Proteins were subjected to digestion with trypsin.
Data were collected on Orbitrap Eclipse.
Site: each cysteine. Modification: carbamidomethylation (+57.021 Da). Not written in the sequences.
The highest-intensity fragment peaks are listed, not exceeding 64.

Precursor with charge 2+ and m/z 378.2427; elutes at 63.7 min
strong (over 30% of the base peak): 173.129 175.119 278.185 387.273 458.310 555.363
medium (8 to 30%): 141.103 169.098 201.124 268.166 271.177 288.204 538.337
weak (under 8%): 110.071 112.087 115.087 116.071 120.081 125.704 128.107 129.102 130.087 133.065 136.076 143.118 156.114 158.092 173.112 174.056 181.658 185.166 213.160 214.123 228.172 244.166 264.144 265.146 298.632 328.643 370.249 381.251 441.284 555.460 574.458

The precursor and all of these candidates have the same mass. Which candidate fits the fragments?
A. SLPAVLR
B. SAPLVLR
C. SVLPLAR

Result: A, SLPAVLR.

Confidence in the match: secure, 99%
Labelled peaks: 112.087 [immonium R-NH3] | 141.103 [int. PA-CO] | 158.092 [y1-NH3] | 169.098 [int. PA] | 173.129 [a2] | 175.119 [y1] | 185.166 [int. VL-CO] | 201.124 [b2] | 213.160 [int. VL] | 268.166 [int. PAV] | 271.177 [y2-NH3] | 278.185 [y5²⁺] | 288.204 [y2] | 370.249 [y3-NH3] | 381.251 [int. LPAV] | 387.273 [y3] | 441.284 [y4-NH3] | 458.310 [y4] | 538.337 [y5-NH3] | 555.363 [y5]